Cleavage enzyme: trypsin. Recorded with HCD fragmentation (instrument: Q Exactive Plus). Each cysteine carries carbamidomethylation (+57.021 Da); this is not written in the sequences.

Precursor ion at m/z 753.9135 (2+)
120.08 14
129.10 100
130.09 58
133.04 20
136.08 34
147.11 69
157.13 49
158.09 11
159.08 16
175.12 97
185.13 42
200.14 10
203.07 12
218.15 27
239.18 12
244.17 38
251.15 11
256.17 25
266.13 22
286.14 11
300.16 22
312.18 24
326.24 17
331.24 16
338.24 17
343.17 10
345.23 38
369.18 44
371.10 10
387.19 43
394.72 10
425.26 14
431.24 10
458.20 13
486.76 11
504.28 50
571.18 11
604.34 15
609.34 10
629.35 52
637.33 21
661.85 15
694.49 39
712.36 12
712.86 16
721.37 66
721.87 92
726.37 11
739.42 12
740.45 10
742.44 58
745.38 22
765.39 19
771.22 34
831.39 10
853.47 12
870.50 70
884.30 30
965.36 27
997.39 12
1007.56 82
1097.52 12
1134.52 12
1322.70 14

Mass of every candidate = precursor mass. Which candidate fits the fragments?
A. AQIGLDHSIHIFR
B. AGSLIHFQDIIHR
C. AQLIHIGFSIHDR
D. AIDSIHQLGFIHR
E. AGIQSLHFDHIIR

D fits best. Matched b and y ions per candidate: 1 for A, 3 for B, 2 for C, 16 for D and 1 for E.

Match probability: 0.99
Explained peaks:
120.08: F immonium
157.13: a(2)
158.09: y(1)-NH3
175.12: y(1)
185.13: b(2)
203.07: int(DS)
251.15: int(IH)
266.13: int(HQ)
300.16: b(3)
312.18: y(2)
369.18: b(4)-H2O
387.19: b(4)
425.26: y(3)
504.28: y(8)^2
604.34: y(10)^2
609.34: a(6)
629.35: y(5)
637.33: b(6)
661.85: y(11)^2
742.44: y(6)
765.39: b(7)
853.47: y(7)-NH3
870.50: y(7)
1007.56: y(8)
1322.70: y(11)